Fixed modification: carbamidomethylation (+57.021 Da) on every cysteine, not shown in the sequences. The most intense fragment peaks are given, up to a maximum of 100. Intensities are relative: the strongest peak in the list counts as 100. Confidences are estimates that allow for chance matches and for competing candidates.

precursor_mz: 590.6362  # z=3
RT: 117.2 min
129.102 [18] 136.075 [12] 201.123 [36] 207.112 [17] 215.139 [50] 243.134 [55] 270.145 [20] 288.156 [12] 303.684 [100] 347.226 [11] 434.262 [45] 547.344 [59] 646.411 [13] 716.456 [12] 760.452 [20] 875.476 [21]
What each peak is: 347.226 (y3 +SLK), 434.262 (y4 +S), 547.344 (y5 +L), 646.411 (y6 +V), 760.452 (y7 +N), 875.476 (y8 +D), 243.134 (b2 +LE), 129.102 (y1-H2O), 215.139 (a2), 201.123 (LS internal), 270.145 (LSS-H2O internal), 288.156 (LSS internal)
Match: LELSSMSFDNVLSSLK
Chance of being right: 90%
PTMs: none
Formula: C77H128N18O27S
Theoretical neutral mass: 1768.8917 Da
Precursor mass error: -2.8 ppm
Intensity explained: 72%
Bond coverage: 7 of 15
Observed mass: 1768.887 Da
Order not fixed by the main ion series: L1-E2, L3-F8, S14-K16

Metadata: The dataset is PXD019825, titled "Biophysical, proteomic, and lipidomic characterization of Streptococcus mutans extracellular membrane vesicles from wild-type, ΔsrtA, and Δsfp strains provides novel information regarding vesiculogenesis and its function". The sample under study is from Streptococcus mutans serotype C. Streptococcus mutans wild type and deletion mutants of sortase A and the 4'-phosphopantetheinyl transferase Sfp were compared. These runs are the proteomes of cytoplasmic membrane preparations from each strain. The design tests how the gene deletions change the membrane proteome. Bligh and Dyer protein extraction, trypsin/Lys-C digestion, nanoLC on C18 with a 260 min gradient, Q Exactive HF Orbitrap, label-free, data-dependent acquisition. Sample details: material: cytoplasmic membrane; medium: Terleckyj defined medium; genotype: wild type. Protease: trypsin. MS instrument: Q Exactive HF.